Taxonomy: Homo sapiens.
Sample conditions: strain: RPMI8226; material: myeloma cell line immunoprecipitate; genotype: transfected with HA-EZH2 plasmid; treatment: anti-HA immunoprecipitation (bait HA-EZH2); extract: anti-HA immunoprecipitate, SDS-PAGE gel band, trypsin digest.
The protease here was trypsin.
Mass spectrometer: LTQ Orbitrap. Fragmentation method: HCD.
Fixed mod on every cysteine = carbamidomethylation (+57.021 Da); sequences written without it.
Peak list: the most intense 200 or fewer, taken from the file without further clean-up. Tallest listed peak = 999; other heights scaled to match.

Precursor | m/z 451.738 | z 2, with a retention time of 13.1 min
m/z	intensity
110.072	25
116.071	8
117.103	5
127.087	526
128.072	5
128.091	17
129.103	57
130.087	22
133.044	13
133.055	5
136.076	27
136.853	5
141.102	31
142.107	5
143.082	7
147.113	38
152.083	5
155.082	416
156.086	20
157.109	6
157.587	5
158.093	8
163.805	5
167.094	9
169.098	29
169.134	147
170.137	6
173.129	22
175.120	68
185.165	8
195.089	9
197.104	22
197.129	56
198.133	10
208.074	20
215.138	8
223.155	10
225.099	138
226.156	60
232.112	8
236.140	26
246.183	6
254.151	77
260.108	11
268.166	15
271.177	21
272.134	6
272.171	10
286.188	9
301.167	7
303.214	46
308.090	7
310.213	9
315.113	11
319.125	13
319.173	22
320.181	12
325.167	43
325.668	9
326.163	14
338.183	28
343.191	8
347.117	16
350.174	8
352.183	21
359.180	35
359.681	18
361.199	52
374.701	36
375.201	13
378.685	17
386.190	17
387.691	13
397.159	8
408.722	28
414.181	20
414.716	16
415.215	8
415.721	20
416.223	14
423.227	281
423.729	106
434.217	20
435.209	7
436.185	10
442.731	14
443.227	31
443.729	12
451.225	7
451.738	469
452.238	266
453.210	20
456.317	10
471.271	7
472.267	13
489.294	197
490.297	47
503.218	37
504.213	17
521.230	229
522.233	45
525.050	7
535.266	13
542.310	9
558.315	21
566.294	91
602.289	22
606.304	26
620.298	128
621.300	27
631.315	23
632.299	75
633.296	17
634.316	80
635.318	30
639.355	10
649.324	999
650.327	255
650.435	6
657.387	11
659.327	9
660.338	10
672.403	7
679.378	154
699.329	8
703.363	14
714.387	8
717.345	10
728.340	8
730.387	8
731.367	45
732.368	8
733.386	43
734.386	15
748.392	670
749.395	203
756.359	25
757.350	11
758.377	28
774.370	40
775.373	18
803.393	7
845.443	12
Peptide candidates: {"GPVCWRK": "confident"}
Modified residues: only the fixed ones | Formula: C40H63N13O9S | Source protein: Histone-lysine N-methyltransferase EZH2 (EZH2, Q15910) | Location: 11-17 | Residues whose order the peaks leave open: none
Fragment matches:
* 649.32 = y4
* 748.39 = y5
* 127.09 = a2
* 451.74 = p^2
* 155.08 = b2
* 423.23 = y6^2
* 452.24 = p^2 isotope
* 650.33 = y4 isotope
* 749.40 = y5 isotope
* 489.29 = y3
* 169.13 = int. PV-CO
* 423.73 = y6^2 isotope
* 254.15 = b3
* 632.30 = y4-NH3
* 226.16 = a3
* 129.10 = y1-H2O
* 197.13 = int. PV
* 490.30 = y3 isotope
* 303.21 = y2
* 731.37 = y5-NH3
* 325.17 = y4^2
* 147.11 = y1
* 503.22 = int. CWR
* 374.70 = y5^2
* 443.23 = p-NH3^2
* 236.14 = b3-H2O
* 756.36 = b6
* 631.32 = y4-H2O
* 602.29 = int. VCWR
* 130.09 = y1-NH3
* 156.09 = b2 isotope
* 414.18 = b4
* 128.09 = a2 isotope
* 378.69 = b6^2
* 386.19 = a4
* 347.12 = int. CW
* 414.72 = y6-NH3^2
* 442.73 = p-H2O^2
* 319.13 = int. CW-CO
* 133.04 = imm. C(cam)
* 472.27 = y3-NH3
* 375.20 = y5^2 isotope
* 845.44 = y6
* 443.73 = p-NH3^2 isotope
* 260.11 = int. VC
* 198.13 = int. PV isotope
* 325.67 = y4^2 isotope
* 286.19 = y2-NH3
* 232.11 = int. VC-CO
* 343.19 = int. WR
* 415.22 = y6-NH3^2 isotope
* 732.37 = y5-NH3 isotope
* 170.14 = int. PV-CO isotope